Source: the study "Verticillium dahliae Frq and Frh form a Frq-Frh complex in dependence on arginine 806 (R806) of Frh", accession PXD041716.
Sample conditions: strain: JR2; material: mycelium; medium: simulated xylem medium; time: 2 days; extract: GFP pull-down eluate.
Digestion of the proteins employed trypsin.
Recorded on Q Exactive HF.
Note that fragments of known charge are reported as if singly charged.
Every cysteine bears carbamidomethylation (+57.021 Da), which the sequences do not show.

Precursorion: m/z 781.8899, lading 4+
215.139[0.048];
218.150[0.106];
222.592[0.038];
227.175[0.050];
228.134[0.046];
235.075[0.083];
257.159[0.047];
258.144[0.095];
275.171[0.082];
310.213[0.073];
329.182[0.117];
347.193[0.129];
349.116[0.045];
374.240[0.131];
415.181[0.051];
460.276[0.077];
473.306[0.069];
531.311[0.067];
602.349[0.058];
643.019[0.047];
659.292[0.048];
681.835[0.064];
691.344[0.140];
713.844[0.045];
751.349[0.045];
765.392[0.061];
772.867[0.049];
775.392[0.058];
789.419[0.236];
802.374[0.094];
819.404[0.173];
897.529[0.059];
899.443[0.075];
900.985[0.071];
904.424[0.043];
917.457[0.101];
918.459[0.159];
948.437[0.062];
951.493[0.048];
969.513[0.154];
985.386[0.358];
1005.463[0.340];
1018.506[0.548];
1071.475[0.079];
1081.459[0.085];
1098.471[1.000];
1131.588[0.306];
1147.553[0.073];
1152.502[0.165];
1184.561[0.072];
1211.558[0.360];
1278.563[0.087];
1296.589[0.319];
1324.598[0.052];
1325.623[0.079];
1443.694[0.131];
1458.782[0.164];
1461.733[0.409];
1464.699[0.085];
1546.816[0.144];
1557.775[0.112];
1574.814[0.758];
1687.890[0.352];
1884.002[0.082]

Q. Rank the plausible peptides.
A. KLFQEEEKDTNVIILTAM(+15.99)GEQCAIEAK
Confidence: very likely
Also possible: none close

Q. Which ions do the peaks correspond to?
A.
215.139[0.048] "n/a";
218.150[0.106] "y2";
222.592[0.038] "n/a";
227.175[0.050] "n/a";
228.134[0.046] "n/a";
235.075[0.083] "n/a";
257.159[0.047] "y5-H2O 2+";
258.144[0.095] "n/a";
275.171[0.082] "n/a";
310.213[0.073] "n/a";
329.182[0.117] "y3-H2O";
347.193[0.129] "y3";
349.116[0.045] "n/a";
374.240[0.131] "n/a";
415.181[0.051] "n/a";
460.276[0.077] "y4";
473.306[0.069] "n/a";
531.311[0.067] "y5";
602.349[0.058] "n/a";
643.019[0.047] "n/a";
659.292[0.048] "n/a";
681.835[0.064] "b11 2+";
691.344[0.140] "y6";
713.844[0.045] "n/a";
751.349[0.045] "n/a";
765.392[0.061] "n/a";
772.867[0.049] "n/a";
775.392[0.058] "b6";
789.419[0.236] "n/a";
802.374[0.094] "y7-NH3";
819.404[0.173] "y7";
897.529[0.059] "n/a";
899.443[0.075] "n/a";
900.985[0.071] "b15 2+";
904.424[0.043] "b7";
917.457[0.101] "n/a";
918.459[0.159] "n/a";
948.437[0.062] "y8";
951.493[0.048] "n/a";
969.513[0.154] "n/a";
985.386[0.358] "n/a";
1005.463[0.340] "y9";
1018.506[0.548] "n/a";
1071.475[0.079] "n/a";
1081.459[0.085] "n/a";
1098.471[1.000] "n/a";
1131.588[0.306] "n/a";
1147.553[0.073] "b9";
1152.502[0.165] "y10";
1184.561[0.072] "n/a";
1211.558[0.360] "n/a";
1278.563[0.087] "n/a";
1296.589[0.319] "n/a";
1324.598[0.052] "y12";
1325.623[0.079] "n/a";
1443.694[0.131] "b12-H2O";
1458.782[0.164] "n/a";
1461.733[0.409] "b12";
1464.699[0.085] "n/a";
1546.816[0.144] "a13";
1557.775[0.112] "b13-NH3";
1574.814[0.758] "b13";
1687.890[0.352] "b14";
1884.002[0.082] "b16-H2O"

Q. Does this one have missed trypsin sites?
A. The missed-cleavage count is 2, with no cut after K1 and K8.